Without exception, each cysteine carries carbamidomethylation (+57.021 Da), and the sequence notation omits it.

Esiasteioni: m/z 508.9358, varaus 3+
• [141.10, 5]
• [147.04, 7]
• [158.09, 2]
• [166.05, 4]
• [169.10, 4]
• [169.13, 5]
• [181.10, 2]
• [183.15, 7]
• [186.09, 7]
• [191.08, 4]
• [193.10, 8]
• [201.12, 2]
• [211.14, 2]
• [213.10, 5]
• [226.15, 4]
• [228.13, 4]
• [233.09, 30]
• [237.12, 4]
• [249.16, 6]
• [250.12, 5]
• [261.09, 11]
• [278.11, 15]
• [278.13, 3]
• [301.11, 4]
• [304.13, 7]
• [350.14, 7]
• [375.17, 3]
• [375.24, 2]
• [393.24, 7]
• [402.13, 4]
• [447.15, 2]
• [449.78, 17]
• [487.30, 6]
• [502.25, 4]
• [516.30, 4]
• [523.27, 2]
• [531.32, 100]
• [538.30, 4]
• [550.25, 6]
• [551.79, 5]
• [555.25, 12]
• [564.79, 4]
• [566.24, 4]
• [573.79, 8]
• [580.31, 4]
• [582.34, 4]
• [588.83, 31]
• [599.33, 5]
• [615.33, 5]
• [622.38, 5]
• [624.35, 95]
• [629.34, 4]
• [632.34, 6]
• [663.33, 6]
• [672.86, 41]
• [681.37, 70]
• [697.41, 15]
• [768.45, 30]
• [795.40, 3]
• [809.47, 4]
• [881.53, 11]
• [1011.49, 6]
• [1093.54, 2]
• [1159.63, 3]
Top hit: YNADYLAARARLAG (confidence 0.99)
PTMs: none; Elemental formula: C67H105N21O20; Calculated monoisotopic mass: 1523.7845 Da; Share of listed intensity explained: 68%; Bonds covered: 7 of 13; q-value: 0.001
Assigned peaks: int NA-28 158.09 | int NA 186.09 | a2 250.12 | b2-17 261.09 | b2 278.11 | int NAD 301.11 | int ADY 350.14 | y8^2+ 393.24 | b4-17 447.15 | y9^2+ 449.78 | y5 487.30 | y10^2+ 531.32 | y11-17^2+ 580.31 | y11^2+ 588.83 | y12^2+ 624.35 | y13-17^2+ 672.86 | y13^2+ 681.37 | y7-17 697.41 | y8-17 768.45 | y9-17 881.53 | y11-17 1159.63

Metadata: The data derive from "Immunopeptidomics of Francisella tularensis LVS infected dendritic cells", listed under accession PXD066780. The peptides went into the measurement without being digested by a protease. MS/MS acquired on Q Exactive.